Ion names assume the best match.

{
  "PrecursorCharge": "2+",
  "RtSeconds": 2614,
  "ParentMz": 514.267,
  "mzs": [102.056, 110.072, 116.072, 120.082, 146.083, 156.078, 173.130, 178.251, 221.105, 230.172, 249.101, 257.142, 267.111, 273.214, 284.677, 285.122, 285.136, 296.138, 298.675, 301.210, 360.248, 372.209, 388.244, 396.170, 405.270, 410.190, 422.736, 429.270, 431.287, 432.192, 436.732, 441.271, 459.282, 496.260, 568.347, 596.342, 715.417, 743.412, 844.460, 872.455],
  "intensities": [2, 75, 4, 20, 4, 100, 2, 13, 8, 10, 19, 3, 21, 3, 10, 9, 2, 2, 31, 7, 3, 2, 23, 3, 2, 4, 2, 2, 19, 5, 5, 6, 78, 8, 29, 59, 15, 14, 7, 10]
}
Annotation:
156.078: y1
285.122: y2
432.192: y3
301.210: b1
388.244: b2
459.282: b3
596.342: b4
298.675: b4(2+)
743.412: b5
372.209: b5(2+)
872.455: b6
436.732: b6(2+)
267.111: y2-18
441.271: b3-18
273.214: a1
360.248: a2
431.287: a3
568.347: a4
715.417: a5
844.460: a6
257.142: HF-28 internal
285.136: HF internal
296.138: SAH internal
102.056: imm. E
110.072: imm. H
120.082: imm. F
230.172: tag ion
Possible peptides:
* (tmt)-ASAHFEH, almost certain
Modified residues: a TMT 6/10/11-plex tag on the N-terminus
Molecular formula: C43[13C]4H67N12[15N]O13
Bonds covered: 6 of 6
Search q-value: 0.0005
Organism: Desulfitobacterium hafniense
Precursor neutral mass: 1026.519 Da
Termini: one end was not made by the enzyme

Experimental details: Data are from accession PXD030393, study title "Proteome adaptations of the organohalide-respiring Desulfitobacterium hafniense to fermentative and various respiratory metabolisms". The sample under study is from Desulfitobacterium hafniense DCB-2. Conditions of this sample: strain: DCB-2; material: cells; extract: OFF-Gel peptide fraction; fraction: 08. Proteins were subjected to digestion with trypsin. The instrument in this experiment was Orbitrap Fusion Lumos; ions were fragmented by HCD.